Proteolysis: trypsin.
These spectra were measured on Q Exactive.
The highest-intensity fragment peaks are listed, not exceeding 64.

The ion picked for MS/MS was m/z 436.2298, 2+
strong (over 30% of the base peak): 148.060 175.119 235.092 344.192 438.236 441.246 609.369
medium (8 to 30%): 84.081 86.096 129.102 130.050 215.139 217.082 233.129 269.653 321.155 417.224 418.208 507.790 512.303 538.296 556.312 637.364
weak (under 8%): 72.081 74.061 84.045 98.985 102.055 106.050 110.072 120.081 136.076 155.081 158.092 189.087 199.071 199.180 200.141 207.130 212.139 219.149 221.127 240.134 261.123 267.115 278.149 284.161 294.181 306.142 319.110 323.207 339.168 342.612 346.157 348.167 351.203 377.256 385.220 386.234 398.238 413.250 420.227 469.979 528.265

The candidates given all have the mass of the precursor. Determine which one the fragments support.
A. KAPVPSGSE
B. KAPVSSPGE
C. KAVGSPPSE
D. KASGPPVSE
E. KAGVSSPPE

D

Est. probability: 0.98
Marked peaks:
441.246,b5+
235.092,y2+
344.192,b4+
609.369,a7+
148.060,y1+
217.082,y2-H2O+
637.364,b7+
84.081,Imm-K-NH3
269.653,b6++
538.296,b6+
130.050,y1-H2O+
294.181,int(PPV)
221.127,b5++
528.265,y5+
413.250,a5+
72.081,Imm-V
351.203,int(GPPV)
102.055,Imm-E
84.045,Imm-E-H2O
155.081,int(GP)
339.168,int(SGPP)
284.161,int(PVS)
200.141,b2+